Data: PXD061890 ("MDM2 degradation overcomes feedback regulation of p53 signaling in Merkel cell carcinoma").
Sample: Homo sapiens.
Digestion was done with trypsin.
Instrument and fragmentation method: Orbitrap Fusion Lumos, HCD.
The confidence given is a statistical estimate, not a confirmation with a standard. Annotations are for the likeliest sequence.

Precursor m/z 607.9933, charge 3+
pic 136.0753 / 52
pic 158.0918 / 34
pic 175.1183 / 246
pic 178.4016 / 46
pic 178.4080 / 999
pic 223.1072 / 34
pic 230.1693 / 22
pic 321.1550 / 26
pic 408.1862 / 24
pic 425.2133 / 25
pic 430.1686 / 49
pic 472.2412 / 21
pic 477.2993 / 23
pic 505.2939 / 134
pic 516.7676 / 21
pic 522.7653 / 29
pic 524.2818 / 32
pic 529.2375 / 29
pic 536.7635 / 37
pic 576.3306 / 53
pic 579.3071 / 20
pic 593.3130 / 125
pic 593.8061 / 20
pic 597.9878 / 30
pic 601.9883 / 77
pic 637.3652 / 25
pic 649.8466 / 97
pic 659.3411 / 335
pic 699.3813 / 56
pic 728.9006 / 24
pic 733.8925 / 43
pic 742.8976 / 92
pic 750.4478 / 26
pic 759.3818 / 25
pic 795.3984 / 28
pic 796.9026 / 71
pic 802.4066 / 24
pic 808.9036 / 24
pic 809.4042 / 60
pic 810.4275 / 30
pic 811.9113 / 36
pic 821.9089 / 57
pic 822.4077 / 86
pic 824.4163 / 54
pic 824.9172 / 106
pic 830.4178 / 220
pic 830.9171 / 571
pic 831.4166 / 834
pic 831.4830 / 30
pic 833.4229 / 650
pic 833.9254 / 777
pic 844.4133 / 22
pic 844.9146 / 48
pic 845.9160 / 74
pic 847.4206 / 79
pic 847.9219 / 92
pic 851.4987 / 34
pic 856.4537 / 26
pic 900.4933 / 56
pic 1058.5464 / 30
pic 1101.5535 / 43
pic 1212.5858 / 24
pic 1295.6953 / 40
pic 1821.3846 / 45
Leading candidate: unassigned
Precursor neutral mass: 1820.958 Da